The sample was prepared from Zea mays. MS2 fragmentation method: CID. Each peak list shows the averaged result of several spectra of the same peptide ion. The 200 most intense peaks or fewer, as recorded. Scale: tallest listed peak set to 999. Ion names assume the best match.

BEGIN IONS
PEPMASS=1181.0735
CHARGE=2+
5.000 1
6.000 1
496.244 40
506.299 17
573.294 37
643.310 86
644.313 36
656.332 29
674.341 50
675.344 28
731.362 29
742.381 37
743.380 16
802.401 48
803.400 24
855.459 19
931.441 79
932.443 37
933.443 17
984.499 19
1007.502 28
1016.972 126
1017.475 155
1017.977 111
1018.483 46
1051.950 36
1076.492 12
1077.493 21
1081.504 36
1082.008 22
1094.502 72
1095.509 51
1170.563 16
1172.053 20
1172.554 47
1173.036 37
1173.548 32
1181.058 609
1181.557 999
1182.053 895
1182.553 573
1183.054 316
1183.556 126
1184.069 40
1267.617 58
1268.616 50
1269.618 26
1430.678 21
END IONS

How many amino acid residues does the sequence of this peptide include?
The peptide is 22 residues long.

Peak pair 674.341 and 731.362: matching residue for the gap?
Peak-to-peak difference 57.021; matches glycine (G), residue mass 57.021.

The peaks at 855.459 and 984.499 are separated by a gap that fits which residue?
The distance between the peaks is 129.040, which fits the residue mass of glutamate (E), 129.043.

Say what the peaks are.
496.244 [y4], 573.294 [b6], 643.310 [y5], 644.313 [y5 isotope], 656.332 [b7-H2O], 674.341 [b7], 675.344 [b7 isotope], 731.362 [b8], 742.381 [y6], 743.380 [y6 isotope], 802.401 [b9], 803.400 [b9 isotope], 855.459 [y7], 931.441 [b10], 932.443 [b10 isotope], 933.443 [b10 2nd isotope], 984.499 [y8], 1016.972 [y18++], 1017.475 [y18++ isotope], 1017.977 [y18++ 2nd isotope], 1018.483 [y18++ 3rd isotope], 1076.492 [b11-H2O], 1094.502 [b11], 1095.509 [b11 isotope], 1170.563 [y10], 1172.053 [p-H2O++], 1172.554 [p-NH3++], 1173.036 [p-NH3++ isotope], 1173.548 [p-NH3++ 2nd isotope], 1181.058 [p++], 1181.557 [p++ isotope], 1182.053 [p++ 2nd isotope], 1182.553 [p++ 3rd isotope], 1267.617 [y11], 1268.616 [y11 isotope], 1269.618 [y11 2nd isotope], 1430.678 [y12]

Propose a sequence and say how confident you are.
- VTGAPFTGAEYPGEELVFTYGR: confident

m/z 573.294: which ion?
m/z 573.294 corresponds to b6, i.e. the first 6 residues (VTGAPF), charge 1+.

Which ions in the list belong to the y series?
y4, y5, y6, y7, y8, y10, y11, y12 and y18.

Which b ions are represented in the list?
b6, b7, b8, b9, b10 and b11.